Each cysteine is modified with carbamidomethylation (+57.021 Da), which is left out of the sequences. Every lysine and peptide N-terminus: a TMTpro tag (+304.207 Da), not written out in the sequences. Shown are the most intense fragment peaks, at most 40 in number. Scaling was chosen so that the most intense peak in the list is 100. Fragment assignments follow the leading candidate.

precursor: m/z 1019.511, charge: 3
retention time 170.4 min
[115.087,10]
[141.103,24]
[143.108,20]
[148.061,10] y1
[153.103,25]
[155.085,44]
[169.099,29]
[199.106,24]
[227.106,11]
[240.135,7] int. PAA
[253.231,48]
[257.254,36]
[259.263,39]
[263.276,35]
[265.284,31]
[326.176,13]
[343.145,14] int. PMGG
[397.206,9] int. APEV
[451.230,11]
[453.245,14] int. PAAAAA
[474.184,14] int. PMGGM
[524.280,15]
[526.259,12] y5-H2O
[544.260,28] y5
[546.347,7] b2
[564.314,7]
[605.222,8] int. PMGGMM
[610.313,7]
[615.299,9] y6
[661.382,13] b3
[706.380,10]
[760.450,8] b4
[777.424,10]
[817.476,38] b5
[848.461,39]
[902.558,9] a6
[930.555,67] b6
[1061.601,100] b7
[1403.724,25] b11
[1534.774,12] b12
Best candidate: IQDVGLMPMGGMMPGAVPAAAAAAPEVAE (90%)
Modifications: only the fixed ones; Precursor neutral mass: 3055.511 Da; Order not fixed by the main ion series: I1-Q2, P8-G11, M13-A23, P25-A28

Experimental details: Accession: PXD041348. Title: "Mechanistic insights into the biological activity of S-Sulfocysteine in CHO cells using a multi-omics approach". The specimen is from Cricetulus griseus. The sample: run type: fraction series; strain: CHO-K1 GS; material: cells; extract: tryptic peptides, high pH reversed-phase fraction; fraction: fraction 3. Proteins were subjected to digestion with trypsin. Acquired on timsTOF Pro.